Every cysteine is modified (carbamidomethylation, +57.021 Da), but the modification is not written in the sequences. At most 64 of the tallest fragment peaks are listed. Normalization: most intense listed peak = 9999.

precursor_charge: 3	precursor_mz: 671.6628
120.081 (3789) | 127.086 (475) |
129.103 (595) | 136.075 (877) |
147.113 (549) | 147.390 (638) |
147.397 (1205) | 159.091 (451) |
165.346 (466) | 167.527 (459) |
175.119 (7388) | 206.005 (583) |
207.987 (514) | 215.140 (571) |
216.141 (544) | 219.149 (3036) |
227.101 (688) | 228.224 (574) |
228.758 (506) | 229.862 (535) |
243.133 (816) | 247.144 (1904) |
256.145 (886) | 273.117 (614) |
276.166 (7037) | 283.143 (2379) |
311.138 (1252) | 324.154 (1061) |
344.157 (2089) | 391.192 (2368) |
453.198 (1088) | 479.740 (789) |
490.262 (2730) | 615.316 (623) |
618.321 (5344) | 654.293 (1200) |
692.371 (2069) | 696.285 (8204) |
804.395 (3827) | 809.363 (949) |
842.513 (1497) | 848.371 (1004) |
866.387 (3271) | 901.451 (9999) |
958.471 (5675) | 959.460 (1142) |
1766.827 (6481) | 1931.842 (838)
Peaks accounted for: 175.119 y1+ +R, 276.166 y2+ +T, 391.192 y3+ +D, 490.262 y4+ +V, 618.321 y5+ +Q, 804.395 y6+ +W, 901.451 y7+ +P, 958.471 y8+ +G, 479.740 y8++, 1766.827 y15+, 247.144 b2+ +VF, 219.149 a2+, 227.101 int(PE), 324.154 int(PPE), 453.198 int(PPEE), 696.285 int(PPEEQD), 120.081 immonium F, 159.091 immonium W
Call: VFPPEEQDLGPWQVDTR (99%)
Formula: C91H133N23O29 | Explained intensity: 71% | Bond coverage: 9 of 16 | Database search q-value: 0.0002 | Residues whose order the peaks leave open: V1-F2, P3-L9

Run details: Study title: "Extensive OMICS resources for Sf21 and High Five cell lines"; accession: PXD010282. Species listed for the study: Spodoptera frugiperda and Trichoplusia ni. The proteins were cleaved with trypsin. The peak lists were processed by MaxQuant, which moves fragments of known charge to their 1+ m/z.